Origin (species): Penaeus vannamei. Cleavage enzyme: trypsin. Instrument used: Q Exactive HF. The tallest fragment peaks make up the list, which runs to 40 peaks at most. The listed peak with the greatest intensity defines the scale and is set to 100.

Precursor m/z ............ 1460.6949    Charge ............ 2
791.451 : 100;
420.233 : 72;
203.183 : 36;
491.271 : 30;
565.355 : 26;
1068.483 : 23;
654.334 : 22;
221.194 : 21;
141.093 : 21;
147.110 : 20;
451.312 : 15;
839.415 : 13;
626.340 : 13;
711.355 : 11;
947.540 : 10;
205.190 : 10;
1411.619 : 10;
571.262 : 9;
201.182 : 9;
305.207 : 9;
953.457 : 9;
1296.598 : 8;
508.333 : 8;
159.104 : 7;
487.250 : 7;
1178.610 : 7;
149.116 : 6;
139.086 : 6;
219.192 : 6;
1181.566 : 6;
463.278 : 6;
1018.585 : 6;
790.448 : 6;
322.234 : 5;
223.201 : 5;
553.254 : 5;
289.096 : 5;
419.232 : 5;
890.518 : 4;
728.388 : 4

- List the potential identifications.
  (+304.21)-DAYGQNDIDDSMIC(+57.02)AGVPEGGK(+304.21) (prob. 99%)

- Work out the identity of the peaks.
  int(C(+57.02)AG) = 289.096; b1 = 420.233; y1 = 451.312; a2 = 463.278; b2 = 491.271; y2 = 508.333; y3 = 565.355; a3 = 626.340; b3 = 654.334; b4 = 711.355; y5 = 791.451; b5 = 839.415; y6 = 890.518; y7 = 947.540; b6 = 953.457; y8 = 1018.585; b7 = 1068.483; y9 = 1178.610; b8 = 1181.566; b9 = 1296.598; b10 = 1411.619

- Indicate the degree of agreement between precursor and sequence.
  -3.0 ppm, based on a calculated m/z of 1460.6993.

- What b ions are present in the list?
  b1, b2, b3, b4, b5, b6, b7, b8, b9 and b10.

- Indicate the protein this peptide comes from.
  Trypsin (C7M84_001938, A0A3R7SX10), residues 212 to 233; the same sequence is also encoded elsewhere (other genes: 3).

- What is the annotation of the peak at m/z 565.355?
  m/z 565.355: y3, the last 3 residues (GGK), charge 1+.